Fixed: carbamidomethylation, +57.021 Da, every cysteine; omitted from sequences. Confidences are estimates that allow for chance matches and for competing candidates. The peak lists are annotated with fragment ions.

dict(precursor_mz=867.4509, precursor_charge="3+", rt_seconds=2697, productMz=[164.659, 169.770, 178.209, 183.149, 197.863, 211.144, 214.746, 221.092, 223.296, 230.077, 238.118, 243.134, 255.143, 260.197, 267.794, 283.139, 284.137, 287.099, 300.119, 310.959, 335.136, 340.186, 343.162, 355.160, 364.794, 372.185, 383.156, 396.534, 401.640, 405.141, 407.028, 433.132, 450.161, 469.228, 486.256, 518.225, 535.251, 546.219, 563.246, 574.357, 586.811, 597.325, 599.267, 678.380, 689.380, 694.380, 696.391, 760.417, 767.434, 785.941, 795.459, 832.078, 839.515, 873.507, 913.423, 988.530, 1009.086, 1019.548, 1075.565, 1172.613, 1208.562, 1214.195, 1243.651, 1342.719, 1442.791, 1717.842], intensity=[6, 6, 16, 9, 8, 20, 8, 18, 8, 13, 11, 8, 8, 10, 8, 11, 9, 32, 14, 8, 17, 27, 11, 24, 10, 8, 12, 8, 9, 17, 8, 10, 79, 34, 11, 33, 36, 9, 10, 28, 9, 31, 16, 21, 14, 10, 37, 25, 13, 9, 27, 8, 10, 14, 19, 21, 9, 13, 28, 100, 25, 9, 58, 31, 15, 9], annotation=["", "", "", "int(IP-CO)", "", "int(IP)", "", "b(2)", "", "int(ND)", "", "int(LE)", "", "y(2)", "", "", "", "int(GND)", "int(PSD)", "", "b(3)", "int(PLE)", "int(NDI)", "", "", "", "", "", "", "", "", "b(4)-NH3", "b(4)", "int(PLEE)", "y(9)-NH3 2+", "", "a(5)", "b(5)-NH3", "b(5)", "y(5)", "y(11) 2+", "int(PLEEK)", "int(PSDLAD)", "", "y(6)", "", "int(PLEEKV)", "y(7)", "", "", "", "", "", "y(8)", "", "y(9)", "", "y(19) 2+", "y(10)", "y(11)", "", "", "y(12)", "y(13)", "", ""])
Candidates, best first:
#1 YGNDIPLEEKVVAPSDLADSNLLK (very strong, 99%)
Modified residues: none
Molecular formula: C115H186N28O40
Bond coverage: 14 of 23

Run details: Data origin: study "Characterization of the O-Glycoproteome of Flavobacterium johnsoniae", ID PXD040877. organism=Flavobacterium johnsoniae UW101. Recorded for this sample: strain: UW101; extract: SDS-PAGE gel bands, trypsin digest. Protein digestion was performed with trypsin. Analysis was carried out on Orbitrap Fusion Lumos.